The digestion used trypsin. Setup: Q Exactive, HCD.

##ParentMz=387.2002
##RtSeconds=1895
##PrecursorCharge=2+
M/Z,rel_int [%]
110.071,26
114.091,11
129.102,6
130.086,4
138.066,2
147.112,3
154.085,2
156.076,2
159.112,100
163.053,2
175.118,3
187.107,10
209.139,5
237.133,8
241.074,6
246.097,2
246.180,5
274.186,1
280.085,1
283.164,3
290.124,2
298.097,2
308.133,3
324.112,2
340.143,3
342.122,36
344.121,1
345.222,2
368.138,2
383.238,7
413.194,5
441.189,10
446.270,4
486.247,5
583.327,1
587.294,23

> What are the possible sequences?
- SVTCHVK (99%)

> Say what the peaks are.
147.112: y1
246.180: y2
383.238: y3
486.247: y4
587.294: y5
187.107: b2
129.102: y1-H2O
130.086: y1-NH3
159.112: a2
209.139: HV-CO internal
237.133: HV internal
241.074: CH internal
324.112: TCH-H2O internal
340.143: CHV internal
342.122: TCH internal
441.189: VTCH internal
110.071: imm(H)

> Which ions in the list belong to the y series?
y1, y2, y3, y4 and y5.

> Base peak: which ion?
The ion a2 accounts for m/z 159.112: the first 2 residues (SV), charge 1+, minus CO.

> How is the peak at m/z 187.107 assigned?
What appears at m/z 187.107 is b2, namely the first 2 residues (SV), charge 1+.

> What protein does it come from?
Immunoglobulin alpha-2 heavy chain (P0DOX2, Homo sapiens), residues 197 to 203; number of other genes with the same peptide: 2.